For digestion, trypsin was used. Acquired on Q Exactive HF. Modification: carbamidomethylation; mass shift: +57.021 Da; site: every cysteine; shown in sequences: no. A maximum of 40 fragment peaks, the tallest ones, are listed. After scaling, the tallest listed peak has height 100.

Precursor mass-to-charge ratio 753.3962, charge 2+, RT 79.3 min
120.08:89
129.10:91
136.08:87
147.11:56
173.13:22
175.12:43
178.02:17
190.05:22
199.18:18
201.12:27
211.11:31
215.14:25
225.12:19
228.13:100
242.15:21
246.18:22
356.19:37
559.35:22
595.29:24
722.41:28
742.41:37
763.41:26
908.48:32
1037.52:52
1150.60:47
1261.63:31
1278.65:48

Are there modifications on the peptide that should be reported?
No, nothing to report.

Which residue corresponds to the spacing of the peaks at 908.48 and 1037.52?
Observed 129.04, residue mass 129.04, matched to glutamate (E).

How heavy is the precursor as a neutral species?
Neutral mass = 2 × (m/z − 1.00728) = 1504.778 Da.

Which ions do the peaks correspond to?
ion	m/z
y1 +K	147.11
y2 +V	246.18
y5 +AEL	559.35
y6 +Y	722.41
y8 +DA	908.48
y9 +E	1037.52
y10 +L	1150.60
y11 +Q	1278.65
b2 +VQ	228.13
b3 +Q	356.19
y1-18	129.10
y11-17	1261.63
b2-17	211.11
internal QL	242.15
immonium Y	136.08

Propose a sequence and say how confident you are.
1. VQQLEDAYAELVK, 99%

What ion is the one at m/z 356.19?
The peak at m/z 356.19 comes from b3, that is, the first 3 residues (VQQ), charge 1+.

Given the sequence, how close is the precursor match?
The deviation from the calculated m/z of 753.3959 is +0.3 ppm.

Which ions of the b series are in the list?
b2 and b3.